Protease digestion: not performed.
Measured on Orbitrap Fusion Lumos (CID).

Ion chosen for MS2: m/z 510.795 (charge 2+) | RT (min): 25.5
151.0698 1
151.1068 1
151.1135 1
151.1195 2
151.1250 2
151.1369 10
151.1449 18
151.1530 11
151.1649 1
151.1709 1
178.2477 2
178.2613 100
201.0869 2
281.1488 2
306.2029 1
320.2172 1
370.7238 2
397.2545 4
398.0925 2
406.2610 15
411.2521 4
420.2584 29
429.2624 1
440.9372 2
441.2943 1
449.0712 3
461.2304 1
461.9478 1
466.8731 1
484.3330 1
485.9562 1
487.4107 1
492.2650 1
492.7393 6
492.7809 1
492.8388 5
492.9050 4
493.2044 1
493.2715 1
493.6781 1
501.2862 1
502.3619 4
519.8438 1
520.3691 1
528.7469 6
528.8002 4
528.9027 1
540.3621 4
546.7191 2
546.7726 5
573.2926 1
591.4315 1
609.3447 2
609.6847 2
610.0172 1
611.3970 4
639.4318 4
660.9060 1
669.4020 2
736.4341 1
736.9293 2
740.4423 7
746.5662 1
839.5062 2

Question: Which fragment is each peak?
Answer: 281.1488 [y2+ +VY] | 441.2943 [b4+] | 540.3621 [b5+ +V] | 611.3970 [b6+ +A] | 306.2029 [b6++] | 740.4423 [b7+ +E] | 370.7238 [b7++] | 839.5062 [b8+ +V] | 420.2584 [b8++] | 411.2521 [b8-H2O++]

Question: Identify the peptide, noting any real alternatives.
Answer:
#1 GRKVVAEVY (99%)